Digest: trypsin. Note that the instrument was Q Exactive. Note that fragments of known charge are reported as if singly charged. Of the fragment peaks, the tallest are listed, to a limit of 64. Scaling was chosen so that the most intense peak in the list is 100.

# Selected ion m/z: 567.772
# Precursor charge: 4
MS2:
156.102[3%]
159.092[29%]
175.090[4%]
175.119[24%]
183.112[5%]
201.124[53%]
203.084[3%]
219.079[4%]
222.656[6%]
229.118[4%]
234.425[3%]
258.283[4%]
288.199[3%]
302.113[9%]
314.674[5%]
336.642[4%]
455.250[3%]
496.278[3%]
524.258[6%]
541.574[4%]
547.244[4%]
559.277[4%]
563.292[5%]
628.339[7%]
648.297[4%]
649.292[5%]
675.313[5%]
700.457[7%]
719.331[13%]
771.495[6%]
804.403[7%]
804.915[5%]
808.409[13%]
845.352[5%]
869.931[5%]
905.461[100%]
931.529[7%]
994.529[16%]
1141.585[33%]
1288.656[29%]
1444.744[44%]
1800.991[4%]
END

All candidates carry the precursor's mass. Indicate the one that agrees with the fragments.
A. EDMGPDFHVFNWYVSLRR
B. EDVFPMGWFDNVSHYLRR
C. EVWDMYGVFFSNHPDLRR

Option C: EVWDMYGVFFSNHPDLRR. Matched b and y ions: 3 for A, 2 for B and 9 for C.

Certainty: 0.99
Fragment assignments:
W immonium: 159.092
y1: 175.119
a2: 201.124
y3++: 222.656
b2: 229.118
int. WD: 302.113
y13++: 804.403
y14++: 869.931
y8: 994.529
y9: 1141.585
y10: 1288.656
y12: 1444.744